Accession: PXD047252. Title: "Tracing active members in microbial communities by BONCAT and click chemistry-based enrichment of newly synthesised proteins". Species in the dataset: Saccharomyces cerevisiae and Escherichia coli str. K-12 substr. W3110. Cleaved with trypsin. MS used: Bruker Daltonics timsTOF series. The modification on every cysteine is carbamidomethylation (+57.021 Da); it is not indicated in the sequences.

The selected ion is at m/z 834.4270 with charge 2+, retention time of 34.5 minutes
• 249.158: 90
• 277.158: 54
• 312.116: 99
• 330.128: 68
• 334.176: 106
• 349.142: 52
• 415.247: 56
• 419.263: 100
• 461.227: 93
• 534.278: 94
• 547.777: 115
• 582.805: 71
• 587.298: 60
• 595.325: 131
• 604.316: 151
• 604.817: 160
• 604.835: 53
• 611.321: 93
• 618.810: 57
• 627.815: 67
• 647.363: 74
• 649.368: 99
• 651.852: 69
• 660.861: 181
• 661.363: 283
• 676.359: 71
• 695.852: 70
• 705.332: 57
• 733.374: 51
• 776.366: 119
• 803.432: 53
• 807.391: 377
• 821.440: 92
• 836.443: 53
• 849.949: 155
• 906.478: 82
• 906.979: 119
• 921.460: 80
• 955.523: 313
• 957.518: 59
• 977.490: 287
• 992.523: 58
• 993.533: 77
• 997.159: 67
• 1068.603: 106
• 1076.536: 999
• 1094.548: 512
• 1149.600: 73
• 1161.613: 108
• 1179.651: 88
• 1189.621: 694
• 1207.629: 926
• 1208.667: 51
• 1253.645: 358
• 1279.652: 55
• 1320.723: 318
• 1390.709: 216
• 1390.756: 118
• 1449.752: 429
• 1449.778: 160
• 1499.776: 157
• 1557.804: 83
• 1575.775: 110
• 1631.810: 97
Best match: AVVELHTADGTLIEAE (0.85) / something unlisted (0.15)
Mods: none
Elemental formula: C72H118N18O27
Calculated mass: 1666.8414 Da
Share of listed intensity explained: 52%
Backbone bonds with an ion: 6 of 15
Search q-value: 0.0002
Protein's organism: Escherichia coli
Observed mass: 1666.839 Da
Specificity: one end was not made by the enzyme
Matched peaks: 330.128: y3-H2O | 461.227: y4 | 547.777: b11 2+ | 595.325: b12-H2O 2+ | 604.316: b12 2+ | 604.817: b12 2+ isotope | 649.368: b6 | 651.852: b13-H2O 2+ | 660.861: b13 2+ | 661.363: b13 2+ isotope | 803.432: b8-H2O | 821.440: b8 | 1076.536: b11-H2O | 1094.548: b11 | 1189.621: b12-H2O | 1207.629: b12 | 1320.723: b13 | 1449.752: b14